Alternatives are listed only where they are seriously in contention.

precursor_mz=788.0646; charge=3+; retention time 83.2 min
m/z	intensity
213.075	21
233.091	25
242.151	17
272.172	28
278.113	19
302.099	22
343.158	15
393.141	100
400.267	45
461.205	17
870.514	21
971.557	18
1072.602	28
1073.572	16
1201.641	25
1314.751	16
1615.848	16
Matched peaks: b(3) 393.141, y(3) 400.267, y(2) 272.172, y(9) 1072.602, y(10) 1201.641, GDE internal 302.099, y(7) 870.514, b(2) 278.113, y(8) 971.557, IQ internal 242.151, y(14) 1615.848, y(11) 1314.751
Possible sequences:
1. YNDIQIGDEIETTELVEKPR, secure, 99%
Modified residues: none
Precursor error: +0.8 ppm
Backbone bonds with an ion: 10 of 19
From protein: Translation initiation factor IF-2 (infB, A0AAJ5SH03)
Order taken from the database: Y1-N2, I4-I6, G7-E9, E14-E17, P19-R20

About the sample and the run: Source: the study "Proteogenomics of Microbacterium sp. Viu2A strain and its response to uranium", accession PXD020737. Species of origin: Microbacterium sp. Experimental condition: strain: Viu2A. Protease used: trypsin. Analysis was carried out on Q Exactive HF.